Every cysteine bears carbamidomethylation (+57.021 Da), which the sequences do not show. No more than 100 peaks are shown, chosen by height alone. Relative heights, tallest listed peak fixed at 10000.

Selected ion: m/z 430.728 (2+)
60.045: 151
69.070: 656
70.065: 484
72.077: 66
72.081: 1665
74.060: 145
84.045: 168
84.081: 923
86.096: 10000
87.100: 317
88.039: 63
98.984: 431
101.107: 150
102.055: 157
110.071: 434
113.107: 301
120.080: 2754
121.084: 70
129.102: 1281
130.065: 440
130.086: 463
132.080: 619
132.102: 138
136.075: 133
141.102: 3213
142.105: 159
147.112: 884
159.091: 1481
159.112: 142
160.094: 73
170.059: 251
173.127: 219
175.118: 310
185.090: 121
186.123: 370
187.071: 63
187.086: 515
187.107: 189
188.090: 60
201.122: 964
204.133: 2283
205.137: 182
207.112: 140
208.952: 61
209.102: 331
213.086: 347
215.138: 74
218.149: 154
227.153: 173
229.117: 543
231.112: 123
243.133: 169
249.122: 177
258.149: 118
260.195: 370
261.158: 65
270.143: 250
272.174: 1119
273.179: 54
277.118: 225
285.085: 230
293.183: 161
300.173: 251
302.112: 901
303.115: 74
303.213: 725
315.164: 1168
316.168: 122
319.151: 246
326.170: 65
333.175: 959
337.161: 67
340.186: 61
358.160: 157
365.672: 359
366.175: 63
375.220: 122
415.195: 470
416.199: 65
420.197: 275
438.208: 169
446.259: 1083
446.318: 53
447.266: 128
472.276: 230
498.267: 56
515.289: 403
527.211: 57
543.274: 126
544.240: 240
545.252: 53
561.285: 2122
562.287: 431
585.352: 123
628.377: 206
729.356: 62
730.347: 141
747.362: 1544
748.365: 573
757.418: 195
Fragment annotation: 147.11 y1 +K, 204.13 y2 +G, 446.26 y4 +EI, 561.29 y5 +D, 747.36 y6 +W, 300.17 b2 +IW, 415.20 b3 +D, 544.24 b4 +E, 129.10 y1-H2O, 130.09 y1-NH3, 186.12 y2-H2O, 187.11 y2-NH3, 543.27 y5-H2O, 729.36 y6-H2O, 365.67 y6-NH3²⁺, 272.17 a2, 215.14 internal EI-CO, 243.13 internal EI, 302.11 internal WD, 358.16 internal DEI, 84.05 imm E-H2O, 84.08 imm K-NH3, 86.10 imm L/I, 88.04 imm D, 101.11 imm K, 102.06 imm E, 159.09 imm W, 87.10 imm L/I isotope, 160.09 imm W isotope, 205.14 y2 isotope, 273.18 a2 isotope, 303.12 internal WD isotope, 366.18 y6-NH3²⁺ isotope, 416.20 b3 isotope, 447.27 y4 isotope, 562.29 y5 isotope, 748.37 y6 isotope
Ranked matches: {"IWDEIGK": 0.50, "LWDELGK": 0.50}
The sequence fits with Ile and with Leu.
Neutral mass: 859.441 Da

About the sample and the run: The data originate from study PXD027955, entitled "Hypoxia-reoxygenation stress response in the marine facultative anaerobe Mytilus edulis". The biological source of the sample is Mytilus edulis. Digestive gland mitochondria; Pro-Q Diamond phosphoprotein enrichment; short SDS-PAGE, in-gel reduction, alkylation, trypsin digestion, StageTip cleanup; nano-LC reversed phase ESI-MS/MS on Q Exactive Plus, label-free. The sample: material: digestive gland mitochondria; extract: phosphoprotein enrichment; treatment: normoxic control. Digestion protease: trypsin.